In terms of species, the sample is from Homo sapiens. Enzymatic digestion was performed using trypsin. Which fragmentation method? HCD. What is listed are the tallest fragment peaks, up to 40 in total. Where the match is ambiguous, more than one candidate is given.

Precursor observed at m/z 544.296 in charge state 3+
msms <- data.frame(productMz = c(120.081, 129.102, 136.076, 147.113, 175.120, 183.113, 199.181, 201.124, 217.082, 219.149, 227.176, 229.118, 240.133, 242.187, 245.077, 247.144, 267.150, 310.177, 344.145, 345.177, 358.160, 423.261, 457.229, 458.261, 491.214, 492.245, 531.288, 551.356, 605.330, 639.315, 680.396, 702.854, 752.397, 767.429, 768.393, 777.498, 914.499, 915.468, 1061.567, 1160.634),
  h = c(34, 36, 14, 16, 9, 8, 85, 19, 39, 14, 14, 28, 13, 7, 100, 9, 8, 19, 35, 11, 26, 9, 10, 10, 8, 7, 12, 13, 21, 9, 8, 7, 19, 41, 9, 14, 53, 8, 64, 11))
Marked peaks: [(147.113, "y1 +K"), (310.177, "y2 +Y"), (423.261, "y3 +I"), (551.356, "y4 +K"), (680.396, "y5 +E"), (767.429, "y6 +S"), (914.499, "y7 +F"), (1061.567, "y8 +F"), (531.288, "y8(2+)"), (1160.634, "y9 +V"), (702.854, "y11(2+) +DE"), (227.176, "b2 +LL"), (129.102, "y1-H2O"), (199.181, "a2"), (201.124, "internal LD-CO"), (217.082, "internal SE"), (219.149, "internal VF-CO"), (229.118, "internal LD"), (242.187, "internal KI"), (245.077, "internal DE"), (247.144, "internal VF"), (344.145, "internal DEV"), (345.177, "internal SEK"), (358.160, "internal LDE"), (457.229, "internal LDEV"), (458.261, "internal SEKI"), (491.214, "internal DEVF"), (492.245, "internal FSEK"), (120.081, "F immonium"), (136.076, "Y immonium")]
Match: LLDEVFFSEKIYK
Confidence: 99%
Modified residues: none; Chemical formula: C79H119N15O22; Monoisotopic mass: 1629.8654 Da; Observed mass: 1629.866 Da